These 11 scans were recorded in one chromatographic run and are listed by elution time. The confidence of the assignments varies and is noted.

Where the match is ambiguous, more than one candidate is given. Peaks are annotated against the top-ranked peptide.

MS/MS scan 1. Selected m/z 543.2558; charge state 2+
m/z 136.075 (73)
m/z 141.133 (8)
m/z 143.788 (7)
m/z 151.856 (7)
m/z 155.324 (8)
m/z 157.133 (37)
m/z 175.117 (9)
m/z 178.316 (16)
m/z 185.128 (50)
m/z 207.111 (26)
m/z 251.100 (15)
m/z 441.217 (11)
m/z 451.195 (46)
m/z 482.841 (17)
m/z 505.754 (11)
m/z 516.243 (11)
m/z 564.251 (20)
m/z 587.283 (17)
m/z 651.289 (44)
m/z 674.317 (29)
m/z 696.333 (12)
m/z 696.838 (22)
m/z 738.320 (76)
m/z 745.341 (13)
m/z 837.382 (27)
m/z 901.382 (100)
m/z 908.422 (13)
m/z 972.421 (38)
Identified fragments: y1 +R at 175.12, y6 at 564.25, y7 +S at 651.29, y8 +S at 738.32, y9 +Y at 901.38, y9^2 at 451.20, y10 +A at 972.42, b2 +IA at 185.13, y8-64 at 674.32, y9-64 at 837.38, y10-64 at 908.42, a2 at 157.13, internal YS at 251.10, imm Y at 136.08
Rank 1: IAYSSGM(+15.99)GGAR
Confidence: 0.98
Theoretical neutral mass: 1084.4971 Da | Order not fixed by the main ion series: G6-A10

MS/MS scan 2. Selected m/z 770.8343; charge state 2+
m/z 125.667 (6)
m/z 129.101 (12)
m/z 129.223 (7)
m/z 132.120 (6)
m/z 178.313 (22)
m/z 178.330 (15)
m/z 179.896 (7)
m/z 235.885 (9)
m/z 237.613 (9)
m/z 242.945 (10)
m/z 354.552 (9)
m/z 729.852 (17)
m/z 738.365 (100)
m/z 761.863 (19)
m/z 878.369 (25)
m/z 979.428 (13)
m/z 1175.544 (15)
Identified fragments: y7-17 at 738.37
Rank 1: KC(+125.05)SNC(+125.05)GESGHLR
Confidence: 0.60

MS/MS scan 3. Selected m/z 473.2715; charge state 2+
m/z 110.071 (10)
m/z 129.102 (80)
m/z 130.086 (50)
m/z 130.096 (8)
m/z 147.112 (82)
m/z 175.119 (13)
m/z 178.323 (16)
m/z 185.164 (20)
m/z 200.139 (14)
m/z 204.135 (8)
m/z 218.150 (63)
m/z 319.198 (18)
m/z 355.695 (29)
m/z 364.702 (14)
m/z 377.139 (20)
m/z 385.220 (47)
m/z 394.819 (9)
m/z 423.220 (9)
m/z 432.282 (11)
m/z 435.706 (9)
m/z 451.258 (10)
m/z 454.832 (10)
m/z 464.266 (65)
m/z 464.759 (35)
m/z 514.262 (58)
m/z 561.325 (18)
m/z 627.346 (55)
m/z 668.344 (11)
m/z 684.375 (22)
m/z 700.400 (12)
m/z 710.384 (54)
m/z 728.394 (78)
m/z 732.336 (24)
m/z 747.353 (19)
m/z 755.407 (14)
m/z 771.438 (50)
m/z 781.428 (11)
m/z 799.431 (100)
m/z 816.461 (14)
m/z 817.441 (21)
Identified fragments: y1 +K at 147.11, y2 +A at 218.15, y3 +T at 319.20, y4 +L at 432.28, y5 +E at 561.33, b3 +RID at 385.22, b4 +E at 514.26, b5 +L at 627.35, b6 +T at 728.39, b6^2 at 364.70, b7 +A at 799.43, y1-18 at 129.10, y1-17 at 130.09, y2-18 at 200.14, b6-18 at 710.38, b6-18^2 at 355.70, b7-18 at 781.43, a6 at 700.40, a7 at 771.44, prec-18^2 at 464.27, prec-17^2 at 464.76
Rank 1: RIDELTAK
Confidence: 0.85
Theoretical neutral mass: 944.5291 Da | Order not fixed by the main ion series: R1-D3

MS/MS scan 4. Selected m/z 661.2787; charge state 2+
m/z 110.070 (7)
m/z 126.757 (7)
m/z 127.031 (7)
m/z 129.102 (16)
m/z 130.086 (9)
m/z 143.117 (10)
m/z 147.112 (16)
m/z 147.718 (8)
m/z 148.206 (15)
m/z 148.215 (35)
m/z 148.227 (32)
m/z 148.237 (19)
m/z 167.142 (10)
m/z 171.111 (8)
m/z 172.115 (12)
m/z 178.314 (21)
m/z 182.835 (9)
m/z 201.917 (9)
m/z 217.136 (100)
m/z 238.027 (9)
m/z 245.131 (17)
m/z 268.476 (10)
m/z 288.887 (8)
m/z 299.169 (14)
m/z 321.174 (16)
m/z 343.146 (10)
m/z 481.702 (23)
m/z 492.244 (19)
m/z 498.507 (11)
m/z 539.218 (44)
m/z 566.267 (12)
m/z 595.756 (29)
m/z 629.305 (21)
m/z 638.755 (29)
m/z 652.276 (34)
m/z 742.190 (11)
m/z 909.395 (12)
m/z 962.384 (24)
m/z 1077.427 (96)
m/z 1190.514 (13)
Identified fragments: none
Rank 1: no reliable match

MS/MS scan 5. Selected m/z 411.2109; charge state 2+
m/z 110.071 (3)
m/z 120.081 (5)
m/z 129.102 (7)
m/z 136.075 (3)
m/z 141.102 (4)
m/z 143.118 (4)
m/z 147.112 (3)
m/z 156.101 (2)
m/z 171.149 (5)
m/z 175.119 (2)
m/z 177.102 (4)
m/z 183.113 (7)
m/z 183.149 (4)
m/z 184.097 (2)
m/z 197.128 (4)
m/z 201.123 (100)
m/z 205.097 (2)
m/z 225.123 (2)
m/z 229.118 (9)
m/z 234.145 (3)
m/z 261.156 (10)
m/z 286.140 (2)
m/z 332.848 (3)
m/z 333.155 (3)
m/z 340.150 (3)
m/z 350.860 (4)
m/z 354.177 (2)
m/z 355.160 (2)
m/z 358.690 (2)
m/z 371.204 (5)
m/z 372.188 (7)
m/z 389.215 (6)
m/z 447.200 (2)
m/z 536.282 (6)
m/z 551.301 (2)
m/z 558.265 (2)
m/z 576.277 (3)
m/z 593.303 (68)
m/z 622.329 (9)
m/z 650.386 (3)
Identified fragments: y1 +K at 147.11, y2 +N at 261.16, y3 +Q at 389.22, y4 +F at 536.28, y5 +G at 593.30, b2 +DL at 229.12, b3 +G at 286.14, y1-18 at 129.10, y3-18 at 371.20, y3-17 at 372.19, y5-17 at 576.28, a2 at 201.12, internal GF-28 at 177.10, internal GF at 205.10, internal GFQ at 333.16, internal GFQN at 447.20, imm F at 120.08
Rank 1: DLGFQNK
Confidence: 0.85
Theoretical neutral mass: 820.4079 Da | Order not fixed by the main ion series: D1-L2

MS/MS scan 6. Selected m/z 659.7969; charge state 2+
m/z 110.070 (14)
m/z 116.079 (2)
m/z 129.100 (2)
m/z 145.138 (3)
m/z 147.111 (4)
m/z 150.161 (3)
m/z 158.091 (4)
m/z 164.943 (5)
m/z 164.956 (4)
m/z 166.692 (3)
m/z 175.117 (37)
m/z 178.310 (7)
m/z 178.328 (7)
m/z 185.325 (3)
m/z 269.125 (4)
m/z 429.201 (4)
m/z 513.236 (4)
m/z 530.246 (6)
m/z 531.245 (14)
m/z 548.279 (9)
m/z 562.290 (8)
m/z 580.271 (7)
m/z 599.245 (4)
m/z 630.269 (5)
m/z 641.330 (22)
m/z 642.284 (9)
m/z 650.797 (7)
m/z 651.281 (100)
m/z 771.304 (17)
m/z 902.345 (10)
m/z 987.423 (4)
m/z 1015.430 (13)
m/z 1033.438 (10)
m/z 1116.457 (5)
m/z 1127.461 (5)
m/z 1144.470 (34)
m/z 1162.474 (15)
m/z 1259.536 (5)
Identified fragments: y1 +R at 175.12, y4 +MLE at 548.28, y7 +C(+125.05)QE at 1033.44, y8 +E at 1162.47, b5 at 771.30, b6 +M at 902.35, b7 +L at 1015.43, b8 +E at 1144.47, y1-17 at 158.09, b2-17 at 269.13, prec-17^2 at 651.28
Rank 1: REC(+125.05)QEMLER
Confidence: 0.95
Theoretical neutral mass: 1317.5806 Da | Protein match: Eukaryotic translation initiation factor 3 subunit B (PRT1, A0A0K3CEB3) | Order not fixed by the main ion series: C3-E5

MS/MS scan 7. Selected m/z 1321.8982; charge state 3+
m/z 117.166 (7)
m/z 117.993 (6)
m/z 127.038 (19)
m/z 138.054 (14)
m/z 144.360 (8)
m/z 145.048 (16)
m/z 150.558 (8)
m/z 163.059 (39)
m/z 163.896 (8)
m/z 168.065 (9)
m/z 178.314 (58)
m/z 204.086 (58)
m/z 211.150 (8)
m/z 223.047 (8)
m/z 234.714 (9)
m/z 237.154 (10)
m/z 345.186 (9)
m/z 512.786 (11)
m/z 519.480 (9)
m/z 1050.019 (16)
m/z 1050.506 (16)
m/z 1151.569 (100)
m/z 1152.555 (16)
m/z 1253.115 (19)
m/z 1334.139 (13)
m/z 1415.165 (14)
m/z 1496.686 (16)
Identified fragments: none
Rank 1: unknown

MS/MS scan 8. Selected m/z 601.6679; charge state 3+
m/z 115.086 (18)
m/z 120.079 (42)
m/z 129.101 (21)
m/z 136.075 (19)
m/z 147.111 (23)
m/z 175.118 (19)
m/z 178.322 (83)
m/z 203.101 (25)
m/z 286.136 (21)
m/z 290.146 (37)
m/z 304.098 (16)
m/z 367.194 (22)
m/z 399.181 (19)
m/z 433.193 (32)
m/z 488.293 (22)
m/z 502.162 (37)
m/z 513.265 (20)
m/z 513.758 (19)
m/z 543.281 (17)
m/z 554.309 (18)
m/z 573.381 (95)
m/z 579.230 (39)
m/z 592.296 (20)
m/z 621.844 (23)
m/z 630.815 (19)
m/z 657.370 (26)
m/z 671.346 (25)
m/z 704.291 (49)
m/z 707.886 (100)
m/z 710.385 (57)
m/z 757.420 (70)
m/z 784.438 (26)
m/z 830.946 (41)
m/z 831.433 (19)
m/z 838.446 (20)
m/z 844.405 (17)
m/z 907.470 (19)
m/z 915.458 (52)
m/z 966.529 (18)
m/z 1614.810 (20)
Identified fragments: y1 +R at 175.12, y6 at 710.39, y7 +Q at 838.45, y8 +K at 966.53, y10^2 +IY at 621.84, y11^2 +A at 657.37, y12^2 +T at 707.89, y13^2 +V at 757.42, y14^2 +F at 830.95, y14^3 at 554.31, b3 +AAF at 290.15, b6-18 at 543.28, a2 at 115.09, imm F at 120.08, imm Y at 136.08
Rank 1: AAFVTAIYKQPSLHTR
Confidence: 0.99
Theoretical neutral mass: 1801.9839 Da | Order not fixed by the main ion series: I7-Y8, P11-T15

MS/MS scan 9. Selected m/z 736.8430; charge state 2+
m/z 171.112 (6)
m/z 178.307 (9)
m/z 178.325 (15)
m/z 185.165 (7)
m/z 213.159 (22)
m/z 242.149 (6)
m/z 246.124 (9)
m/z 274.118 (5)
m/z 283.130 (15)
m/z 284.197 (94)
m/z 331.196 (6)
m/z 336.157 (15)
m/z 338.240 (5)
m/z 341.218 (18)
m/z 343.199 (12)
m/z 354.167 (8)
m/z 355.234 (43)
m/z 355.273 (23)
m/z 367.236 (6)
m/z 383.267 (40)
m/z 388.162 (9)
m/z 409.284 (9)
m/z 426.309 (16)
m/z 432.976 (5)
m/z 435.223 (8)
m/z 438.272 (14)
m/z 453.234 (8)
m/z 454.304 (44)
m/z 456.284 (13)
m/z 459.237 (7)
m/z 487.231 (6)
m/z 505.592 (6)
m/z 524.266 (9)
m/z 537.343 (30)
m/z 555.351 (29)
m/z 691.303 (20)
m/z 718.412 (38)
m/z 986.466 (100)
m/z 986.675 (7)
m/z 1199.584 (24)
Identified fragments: y8 at 986.47, y11 +GGV at 1199.58, b2 +SW at 274.12, b4 +GG at 388.16, b5 +V at 487.23, a2 at 246.12, a5 at 459.24
Rank 1: SWGGVPYYETSAR
Confidence: 0.40

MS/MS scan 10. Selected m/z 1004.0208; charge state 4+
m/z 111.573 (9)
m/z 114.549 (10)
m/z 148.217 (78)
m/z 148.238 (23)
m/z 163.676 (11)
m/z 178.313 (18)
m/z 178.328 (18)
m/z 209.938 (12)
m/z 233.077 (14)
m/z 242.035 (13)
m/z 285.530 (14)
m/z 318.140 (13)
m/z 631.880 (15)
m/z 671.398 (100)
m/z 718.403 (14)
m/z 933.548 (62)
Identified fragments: none
Rank 1: unidentified

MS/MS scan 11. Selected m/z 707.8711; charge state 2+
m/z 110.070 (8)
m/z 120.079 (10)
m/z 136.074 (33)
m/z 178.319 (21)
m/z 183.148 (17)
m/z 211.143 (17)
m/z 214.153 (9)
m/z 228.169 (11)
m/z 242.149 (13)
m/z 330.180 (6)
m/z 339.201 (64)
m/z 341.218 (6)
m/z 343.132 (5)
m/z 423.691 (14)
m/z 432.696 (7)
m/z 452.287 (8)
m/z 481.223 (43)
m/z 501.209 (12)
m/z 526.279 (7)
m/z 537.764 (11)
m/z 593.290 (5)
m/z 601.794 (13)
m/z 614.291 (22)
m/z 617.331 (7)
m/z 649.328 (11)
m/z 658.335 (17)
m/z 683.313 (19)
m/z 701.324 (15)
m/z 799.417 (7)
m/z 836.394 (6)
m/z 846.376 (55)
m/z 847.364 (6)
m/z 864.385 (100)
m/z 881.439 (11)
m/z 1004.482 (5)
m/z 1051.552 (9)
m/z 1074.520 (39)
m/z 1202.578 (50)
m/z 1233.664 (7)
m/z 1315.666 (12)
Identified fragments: none
Rank 1: unassigned

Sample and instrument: Species listed for the study: Yarrowia lipolytica and Rhodotorula toruloides. Sample details: strain: IFO0880; material: cells; method: label-free data-dependent acquisition, Orbitrap Fusion Lumos. The enzyme used for digestion was trypsin. Note that fragmentation was by HCD.